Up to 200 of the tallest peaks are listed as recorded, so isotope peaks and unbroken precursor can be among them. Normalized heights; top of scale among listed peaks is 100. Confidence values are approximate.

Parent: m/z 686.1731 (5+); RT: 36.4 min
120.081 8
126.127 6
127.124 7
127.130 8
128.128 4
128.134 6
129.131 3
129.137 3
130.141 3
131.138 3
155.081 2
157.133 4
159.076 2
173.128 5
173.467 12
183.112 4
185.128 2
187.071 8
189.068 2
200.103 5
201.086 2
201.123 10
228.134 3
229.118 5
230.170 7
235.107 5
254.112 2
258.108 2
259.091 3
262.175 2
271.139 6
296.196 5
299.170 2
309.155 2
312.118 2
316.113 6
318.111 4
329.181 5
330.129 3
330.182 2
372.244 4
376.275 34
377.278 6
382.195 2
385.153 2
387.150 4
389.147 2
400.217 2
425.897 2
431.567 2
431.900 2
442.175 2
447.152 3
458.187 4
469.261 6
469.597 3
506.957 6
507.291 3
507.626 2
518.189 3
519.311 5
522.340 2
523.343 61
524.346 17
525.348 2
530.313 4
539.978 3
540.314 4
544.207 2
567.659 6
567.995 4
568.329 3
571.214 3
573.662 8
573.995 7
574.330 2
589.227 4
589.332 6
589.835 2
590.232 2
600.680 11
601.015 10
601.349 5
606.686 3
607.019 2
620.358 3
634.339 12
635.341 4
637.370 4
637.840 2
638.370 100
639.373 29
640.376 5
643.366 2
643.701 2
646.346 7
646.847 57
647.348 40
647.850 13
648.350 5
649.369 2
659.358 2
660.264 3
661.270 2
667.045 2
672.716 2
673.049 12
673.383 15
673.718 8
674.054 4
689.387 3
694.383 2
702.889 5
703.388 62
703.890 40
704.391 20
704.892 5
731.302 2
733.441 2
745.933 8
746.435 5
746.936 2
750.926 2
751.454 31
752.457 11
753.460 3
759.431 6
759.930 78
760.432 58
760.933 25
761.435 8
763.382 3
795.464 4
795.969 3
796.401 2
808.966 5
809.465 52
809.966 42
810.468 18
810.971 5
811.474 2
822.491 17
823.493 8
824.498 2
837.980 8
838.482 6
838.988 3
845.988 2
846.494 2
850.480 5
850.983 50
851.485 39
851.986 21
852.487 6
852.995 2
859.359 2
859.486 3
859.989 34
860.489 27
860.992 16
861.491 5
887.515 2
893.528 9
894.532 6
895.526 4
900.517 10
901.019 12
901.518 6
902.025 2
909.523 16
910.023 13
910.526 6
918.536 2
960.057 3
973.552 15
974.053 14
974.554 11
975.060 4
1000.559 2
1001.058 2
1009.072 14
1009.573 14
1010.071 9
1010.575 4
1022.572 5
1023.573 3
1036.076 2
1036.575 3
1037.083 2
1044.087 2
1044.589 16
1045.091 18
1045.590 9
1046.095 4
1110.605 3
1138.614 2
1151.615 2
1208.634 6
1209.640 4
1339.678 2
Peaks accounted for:
| m/z | ion |
|---|---|
| 376.28 | y1 |
| 523.34 | y2 |
| 262.18 | y2^2 |
| 638.37 | y3 |
| 751.45 | y4 |
| 822.49 | y5 |
| 893.53 | y6 |
| 1022.57 | y7 |
| 1151.62 | y8 |
| 1208.63 | y9 |
| 1339.68 | y10 |
| 372.24 | b2 |
| 519.31 | b3 |
| 634.34 | b4 |
| 763.38 | b5 |
| 589.33 | b7^2 |
| 646.85 | b8^2 |
| 703.39 | b9^2 |
| 759.93 | b10^2 |
| 809.47 | b11^2 |
| 859.99 | b12^2 |
| 909.52 | b13^2 |
| 973.55 | b14^2 |
| 1009.07 | b15^2 |
| 1044.59 | b16^2 |
| 1138.61 | b18^2 |
| 620.36 | y3-18 |
| 733.44 | y4-18 |
| 796.40 | y13-18^2 |
| 637.84 | b8-18^2 |
| 694.38 | b9-18^2 |
| 750.93 | b10-18^2 |
| 850.98 | b12-18^2 |
| 900.52 | b13-18^2 |
| 1000.56 | b15-17^2 |
| 1036.08 | b16-17^2 |
| 157.13 | AI-28 internal |
| 159.08 | EG-28 internal |
| 173.13 | VT-28 internal |
| 183.11 | VT-18 internal |
| 185.13 | AI internal |
| 187.07 | EG internal |
| 189.07 | MG internal |
| 200.10 | QA internal |
| 201.09 | EA internal |
| 201.12 | VT internal |
| 228.13 | VQ internal |
| 229.12 | DL internal |
| 259.09 | EE internal |
| 271.14 | QAA internal |
| 299.17 | VQA internal |
| 312.12 | EEA-18 internal |
| 316.11 | GEE internal |
| 318.11 | MGE internal |
| 329.18 | TVQ internal |
| 330.13 | EEA internal |
| 387.15 | GEEA internal |
| 389.15 | AMGE internal |
| 400.22 | TVQA internal |
| 447.15 | MGEE internal |
| 530.31 | GK[TMT6plex]D internal |
| 659.36 | DEGK[TMT6plex] internal |
| 120.08 | immonium F |
| 230.17 | tag ion |
| 126.13 | reporter ion |
| 127.12 | reporter ion |
| 127.13 | reporter ion |
| 128.13 | reporter ion |
| 128.13 | reporter ion |
| 129.13 | reporter ion |
| 129.14 | reporter ion |
| 130.14 | reporter ion |
| 131.14 | reporter ion |
| 330.18 | TVQ internal+i |
| 377.28 | y1+i |
| 524.35 | y2+i |
| 525.35 | y2+2i |
| 589.84 | b7^2+i |
| 635.34 | b4+i |
| 639.37 | y3+i |
| 640.38 | y3+2i |
| 647.35 | b8^2+i |
| 647.85 | b8^2+2i |
| 648.35 | b8^2+3i |
| 703.89 | b9^2+i |
| 704.39 | b9^2+2i |
| 704.89 | b9^2+3i |
| 752.46 | y4+i |
| 753.46 | y4+2i |
| 760.43 | b10^2+i |
| 760.93 | b10^2+2i |
| 761.44 | b10^2+3i |
| 809.97 | b11^2+i |
| 810.47 | b11^2+2i |
| 810.97 | b11^2+3i |
| 823.49 | y5+i |
| 824.50 | y5+2i |
| 851.49 | b12-18^2+i |
| 851.99 | b12-18^2+2i |
| 852.49 | b12-18^2+3i |
| 860.49 | b12^2+i |
| 860.99 | b12^2+2i |
| 861.49 | b12^2+3i |
| 894.53 | y6+i |
| 901.02 | b13-18^2+i |
| 901.52 | b13-18^2+2i |
| 902.03 | b13-18^2+3i |
| 910.02 | b13^2+i |
| 910.53 | b13^2+2i |
| 974.05 | b14^2+i |
| 974.55 | b14^2+2i |
| 975.06 | b14^2+3i |
| 1001.06 | b15-17^2+i |
| 1009.57 | b15^2+i |
| 1010.07 | b15^2+2i |
| 1010.58 | b15^2+3i |
| 1023.57 | y7+i |
| 1036.58 | b16-17^2+i |
| 1037.08 | b16-17^2+2i |
| 1045.09 | b16^2+i |
| 1045.59 | b16^2+2i |
| 1046.10 | b16^2+3i |
| 1209.64 | y9+i |
Potential peptides:
- [TMT6plex]-AAFDEGK[TMT6plex]DLLVTVQAAMGEEAAIDFK[TMT6plex] - 0.99
Formula: C145[13C]12H251N32[15N]3O47S
Monoisotopic mass: 3425.8361 Da
Bond coverage: 23 of 25
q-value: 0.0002
Source protein: Eukaryotic translation initiation factor 5A (CTHT_0029800, G0S8G5)
Species: Chaetomium thermophilum
Measured neutral mass: 3425.829 Da

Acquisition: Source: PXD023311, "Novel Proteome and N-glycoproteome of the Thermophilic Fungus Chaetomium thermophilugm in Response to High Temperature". The origin of the sample is Thermochaetoides thermophila. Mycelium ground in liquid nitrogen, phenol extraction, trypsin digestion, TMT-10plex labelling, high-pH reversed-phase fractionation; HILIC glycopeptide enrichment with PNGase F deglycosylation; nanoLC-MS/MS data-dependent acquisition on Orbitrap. Proteolysis was carried out with trypsin. Peptides were fragmented with HCD and the spectra were recorded on Q Exactive Plus.